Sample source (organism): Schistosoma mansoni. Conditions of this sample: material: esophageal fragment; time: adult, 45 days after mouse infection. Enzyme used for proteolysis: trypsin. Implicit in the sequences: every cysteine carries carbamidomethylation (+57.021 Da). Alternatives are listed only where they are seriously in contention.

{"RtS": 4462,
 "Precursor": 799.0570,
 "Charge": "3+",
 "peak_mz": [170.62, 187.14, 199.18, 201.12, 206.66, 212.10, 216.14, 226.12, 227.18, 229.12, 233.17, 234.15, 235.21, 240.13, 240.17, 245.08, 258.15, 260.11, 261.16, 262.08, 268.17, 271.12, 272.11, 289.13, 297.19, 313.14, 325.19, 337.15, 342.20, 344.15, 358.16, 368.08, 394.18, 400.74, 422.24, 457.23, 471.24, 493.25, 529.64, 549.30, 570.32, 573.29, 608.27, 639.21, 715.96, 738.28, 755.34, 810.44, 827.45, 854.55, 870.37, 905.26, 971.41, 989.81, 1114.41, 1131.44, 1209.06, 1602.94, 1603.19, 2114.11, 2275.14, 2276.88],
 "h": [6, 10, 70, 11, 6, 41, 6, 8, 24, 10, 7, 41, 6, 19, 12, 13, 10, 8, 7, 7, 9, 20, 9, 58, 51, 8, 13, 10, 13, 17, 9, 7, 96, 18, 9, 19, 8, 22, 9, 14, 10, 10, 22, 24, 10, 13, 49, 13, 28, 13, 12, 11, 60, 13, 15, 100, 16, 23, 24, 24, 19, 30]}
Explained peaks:
  199.18 a2
  201.12 internal SL
  212.10 internal GPG
  216.14 y2-H2O
  227.18 b2
  229.12 internal LD
  234.15 y2
  240.13 internal GSL-H2O
  245.08 internal DE
  258.15 internal GSL
  260.11 internal VC
  262.08 internal CT
  268.17 internal IGP
  289.13 internal CK
  325.19 internal IGPG
  342.20 b3
  344.15 internal DEV
  358.16 internal LDE
  394.18 y3
  457.23 internal LDEV
  471.24 b4
  493.25 y4
  570.32 b5
  608.27 y5
  755.34 y6
  827.45 b8
  870.37 y7
  971.41 y8
  1114.41 y9-NH3
  1131.44 y9
Likeliest peptide: ILDEVGSLIGPGICTDFDVCKS (high, 99%)
Modifications: only the fixed ones | Monoisotopic mass: 2394.1447 Da | Share of listed intensity explained: 64% | Bonds covered: 13 of 21 | Measured neutral mass: 2394.149 Da